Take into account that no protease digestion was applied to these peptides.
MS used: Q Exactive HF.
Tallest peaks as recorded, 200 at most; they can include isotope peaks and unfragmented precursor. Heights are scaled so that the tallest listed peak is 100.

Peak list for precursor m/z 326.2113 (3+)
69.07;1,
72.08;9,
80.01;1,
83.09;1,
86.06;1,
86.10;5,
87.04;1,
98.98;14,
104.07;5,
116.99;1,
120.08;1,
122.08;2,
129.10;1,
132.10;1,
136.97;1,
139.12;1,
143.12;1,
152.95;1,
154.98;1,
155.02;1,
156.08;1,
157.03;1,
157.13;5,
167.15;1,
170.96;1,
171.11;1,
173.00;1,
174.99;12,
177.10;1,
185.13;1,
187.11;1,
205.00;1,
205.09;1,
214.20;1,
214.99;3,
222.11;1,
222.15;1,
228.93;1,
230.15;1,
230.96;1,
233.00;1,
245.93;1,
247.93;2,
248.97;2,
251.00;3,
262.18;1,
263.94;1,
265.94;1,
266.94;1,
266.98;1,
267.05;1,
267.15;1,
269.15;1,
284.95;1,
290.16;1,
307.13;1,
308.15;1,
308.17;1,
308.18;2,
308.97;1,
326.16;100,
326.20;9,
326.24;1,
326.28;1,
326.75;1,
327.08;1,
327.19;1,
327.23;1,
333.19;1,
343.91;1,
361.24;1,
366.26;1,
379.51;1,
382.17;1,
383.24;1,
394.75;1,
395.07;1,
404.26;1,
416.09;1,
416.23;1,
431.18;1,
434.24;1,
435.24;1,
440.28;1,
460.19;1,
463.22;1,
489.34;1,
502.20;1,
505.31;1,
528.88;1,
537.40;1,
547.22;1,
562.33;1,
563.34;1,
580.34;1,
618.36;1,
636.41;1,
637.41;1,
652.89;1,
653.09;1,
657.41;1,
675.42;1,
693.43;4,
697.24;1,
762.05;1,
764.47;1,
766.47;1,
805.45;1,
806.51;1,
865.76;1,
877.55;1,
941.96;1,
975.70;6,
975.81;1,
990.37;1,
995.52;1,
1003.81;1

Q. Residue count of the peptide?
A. Residue count: 9.

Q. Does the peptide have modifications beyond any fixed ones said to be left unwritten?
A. No modifications to list.

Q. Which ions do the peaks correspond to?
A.
- y1, 132.10
- y3, 361.24
- y4, 489.34
- y5, 636.41
- y6, 693.43
- y7, 806.51
- y8, 877.55
- b2, 171.11
- y6-18, 675.42
- y7-18^2, 394.75
- a2, 143.12
- int(GFK), 333.19
- int(GFKT), 434.24
- int(FKTK), 505.31
- immonium V, 72.08
- immonium L/I, 86.10
- immonium F, 120.08
- int(GFKT)+i, 435.24
- y5+i, 637.41

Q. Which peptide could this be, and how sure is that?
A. VAIGFKTKL (confidence 0.99)